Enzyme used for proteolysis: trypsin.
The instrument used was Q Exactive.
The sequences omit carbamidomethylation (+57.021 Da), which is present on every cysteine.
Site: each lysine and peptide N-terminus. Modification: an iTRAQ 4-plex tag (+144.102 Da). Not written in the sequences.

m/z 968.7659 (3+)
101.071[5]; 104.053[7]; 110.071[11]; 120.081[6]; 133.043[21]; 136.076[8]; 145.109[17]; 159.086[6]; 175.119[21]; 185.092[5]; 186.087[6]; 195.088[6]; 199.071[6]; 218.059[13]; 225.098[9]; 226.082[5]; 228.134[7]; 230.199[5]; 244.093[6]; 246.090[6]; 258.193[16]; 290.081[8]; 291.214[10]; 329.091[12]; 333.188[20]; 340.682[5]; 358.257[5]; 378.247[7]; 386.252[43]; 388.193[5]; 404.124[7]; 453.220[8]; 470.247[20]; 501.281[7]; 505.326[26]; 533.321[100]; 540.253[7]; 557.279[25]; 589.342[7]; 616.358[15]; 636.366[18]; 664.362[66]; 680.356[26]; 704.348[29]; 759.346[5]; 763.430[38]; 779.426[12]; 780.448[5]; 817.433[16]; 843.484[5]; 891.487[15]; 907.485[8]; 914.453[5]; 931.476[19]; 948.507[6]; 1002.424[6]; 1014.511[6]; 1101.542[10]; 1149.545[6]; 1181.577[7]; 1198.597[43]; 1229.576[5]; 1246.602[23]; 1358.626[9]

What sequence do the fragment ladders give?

Charge 3+ and m/z 968.7659 put the neutral mass of the precursor at 2903.276 Da.

Starting from water plus a proton (19.018), the y series reads from the C-terminus:
y1 175.119: +156.101 = R
y3 333.188: +158.069 = a gap, perhaps A + S, or G + T
y4 470.247: +137.059 = H
y5 557.279: +87.032 = S
y6 704.348: +147.069 = F
y7 817.433: +113.085 = L/I
y8 931.476: +114.043 = N
y10 1149.545: +218.069 = a gap, perhaps A + M(+15.99), or M + S
y11 1246.602: +97.057 = P
From: last y ion; to: whole peptide (MH+); difference: 1657.68 = a gap (residues unknown)

Here is the b series, read from the N-terminus and starting from a proton (1.007):
b1 258.193: +257.186 = L/I with the terminal +144.10
b2 386.252: +128.059 = Q
b3 533.321: +147.069 = F
b4 664.362: +131.041 = M
b5 763.430: +99.068 = V
b6 891.487: +128.057 = Q
b7 948.507: +57.020 = G

Across the two ladders, b 948.507 to the complement of y 1246.602: 710.18 = a gap (residues unknown)

Sequence with mass gaps: LQFMVQG[gap 710.18]P[gap 218.069]NLFSH[gap 158.069]R. Any L could be I.

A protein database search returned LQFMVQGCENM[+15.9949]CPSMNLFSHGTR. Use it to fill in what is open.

710.18 Da is C[+57.0215]ENM[+15.9949]C[+57.0215], whose residues add up to 710.182.
218.069 Da is SM, whose residues add up to 218.073.
158.069 Da is GT, whose residues add up to 158.069.
The whole peptide comes to 2903.277 Da, against 2903.276 measured.

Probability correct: 98%
Fragment annotation: 101.071 Q immonium, 104.053 M immonium, 110.071 H immonium, 120.081 F immonium, 133.043 C(cam) immonium, 145.109 tag ion, 175.119 y1, 185.092 internal PS, 186.087 internal QG, 195.088 internal HG, 218.059 internal GC, 225.098 internal SH, 226.082 internal EN-H2O, 228.134 internal VQ, 230.199 a1, 244.093 internal EN, 246.090 internal MN, 258.193 b1, 290.081 internal CE, 333.188 y3, 358.257 a2, 386.252 b2, 404.124 internal CEN, 453.220 y4-NH3, 470.247 y4, 505.326 a3, 533.321 b3, 540.253 y5-NH3, 557.279 y5, 636.366 a4, 664.362 b4, 704.348 y6, 763.430 b5, 817.433 y7, 891.487 b6, 914.453 y8-NH3, 931.476 y8, 948.507 b7, 1149.545 y10, 1229.576 y11-NH3, 1246.602 y11